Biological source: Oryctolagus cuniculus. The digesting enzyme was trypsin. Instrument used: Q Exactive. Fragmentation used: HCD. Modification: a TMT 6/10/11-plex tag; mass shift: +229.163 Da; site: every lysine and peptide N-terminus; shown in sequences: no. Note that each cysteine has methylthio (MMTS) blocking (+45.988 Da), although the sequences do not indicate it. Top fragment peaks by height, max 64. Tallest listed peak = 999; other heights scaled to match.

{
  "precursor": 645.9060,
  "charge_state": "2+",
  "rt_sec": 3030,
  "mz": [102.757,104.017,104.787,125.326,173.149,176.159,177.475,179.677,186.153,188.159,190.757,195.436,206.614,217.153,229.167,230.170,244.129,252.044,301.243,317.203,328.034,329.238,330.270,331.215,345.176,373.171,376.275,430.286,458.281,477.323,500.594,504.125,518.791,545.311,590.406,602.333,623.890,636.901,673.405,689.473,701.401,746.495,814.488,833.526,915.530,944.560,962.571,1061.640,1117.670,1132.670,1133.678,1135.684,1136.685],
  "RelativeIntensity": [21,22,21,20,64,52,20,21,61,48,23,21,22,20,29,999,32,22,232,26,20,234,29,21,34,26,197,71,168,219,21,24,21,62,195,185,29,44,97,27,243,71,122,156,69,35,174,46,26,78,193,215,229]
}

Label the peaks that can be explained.
230.17 is tag ion; 244.13 is internal SGV; 301.24 is a1; 329.24 is b1; 373.17 is internal ESGV; 376.28 is y1; 430.29 is a2; 458.28 is b2; 477.32 is y2; 545.31 is b3; 590.41 is y3; 602.33 is b4; 636.90 is parent-H2O++; 673.41 is a5; 689.47 is y4; 701.40 is b5; 746.50 is y5; 814.49 is b6; 833.53 is y6; 915.53 is b7; 944.56 is y7-H2O; 962.57 is y7

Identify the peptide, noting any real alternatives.
VESGVLTK - 99%

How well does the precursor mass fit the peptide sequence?
That is an error of +1.1 ppm, since the calculated m/z is 645.9053.

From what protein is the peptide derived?
Ig mu chain C region secreted form (P03988), residues 158 to 165 (not unique: other genes encoding it, 2).